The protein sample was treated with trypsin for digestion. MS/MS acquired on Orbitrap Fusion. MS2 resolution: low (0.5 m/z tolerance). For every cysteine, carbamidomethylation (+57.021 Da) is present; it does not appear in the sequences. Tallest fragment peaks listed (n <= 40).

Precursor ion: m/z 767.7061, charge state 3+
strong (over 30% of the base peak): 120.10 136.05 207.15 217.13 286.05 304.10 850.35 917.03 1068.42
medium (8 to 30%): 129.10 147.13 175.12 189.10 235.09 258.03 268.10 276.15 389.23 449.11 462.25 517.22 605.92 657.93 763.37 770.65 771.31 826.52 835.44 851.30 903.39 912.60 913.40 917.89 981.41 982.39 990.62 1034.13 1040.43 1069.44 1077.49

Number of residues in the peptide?
20 residues.

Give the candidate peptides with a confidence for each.
FSSFYENTDGLHSSLVQIEK
Certainty: near certain

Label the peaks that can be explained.
120.10 imm(F), 129.10 y1-H2O, 136.05 imm(Y), 147.13 y1, 207.15 a2, 217.13 b2-H2O, 235.09 b2, 276.15 y2, 304.10 b3-H2O, 389.23 y3, 517.22 y4, 605.92 y11++, 771.31 y14++, 826.52 y15-H2O++, 835.44 y15++, 903.39 y8, 917.03 y16++, 990.62 y17++, 1034.13 y18++, 1040.43 y9, 1077.49 y19++

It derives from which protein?
Glutaminyl-peptide cyclotransferase (QC, Q9VRQ9, Drosophila melanogaster), residues 227 to 246.

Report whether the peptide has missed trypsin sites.
Count: 0.